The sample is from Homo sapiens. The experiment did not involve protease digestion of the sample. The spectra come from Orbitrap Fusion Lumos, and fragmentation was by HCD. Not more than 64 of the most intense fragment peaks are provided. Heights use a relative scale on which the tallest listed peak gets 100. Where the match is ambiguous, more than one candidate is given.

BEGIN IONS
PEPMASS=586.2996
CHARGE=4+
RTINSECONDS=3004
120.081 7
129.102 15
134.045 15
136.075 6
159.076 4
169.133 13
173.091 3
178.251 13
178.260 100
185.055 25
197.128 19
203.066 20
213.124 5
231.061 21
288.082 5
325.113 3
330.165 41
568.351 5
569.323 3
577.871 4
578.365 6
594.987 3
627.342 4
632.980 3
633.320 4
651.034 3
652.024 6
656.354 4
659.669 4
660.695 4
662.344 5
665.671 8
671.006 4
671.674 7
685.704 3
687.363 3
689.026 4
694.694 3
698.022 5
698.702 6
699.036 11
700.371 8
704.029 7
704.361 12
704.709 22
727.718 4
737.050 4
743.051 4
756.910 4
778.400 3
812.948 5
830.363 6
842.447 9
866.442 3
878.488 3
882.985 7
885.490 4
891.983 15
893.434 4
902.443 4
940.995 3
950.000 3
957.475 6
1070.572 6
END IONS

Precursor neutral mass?
Subtract 1.00728 from the m/z and multiply the result by 4: 2341.169 Da.

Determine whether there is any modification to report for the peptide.
No modification to report.

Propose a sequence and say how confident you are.
#1 DDGTGQKQIWRIEGSNKVPVD 0.99

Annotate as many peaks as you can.
134.05 y1; 203.07 a2; 231.06 b2; 288.08 b3; 330.17 y3; 652.02 y17^3; 671.67 b18^3; 685.70 y18^3; 700.37 y12^2; 704.03 b19^3; 704.36 b19^3 isotope; 704.71 y19^3; 737.05 b20^3; 743.05 y20^3; 756.91 y13^2; 830.36 b8; 893.43 b16^2; 957.48 b17^2

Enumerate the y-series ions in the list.
y1, y3, y12, y13, y17, y18, y19 and y20.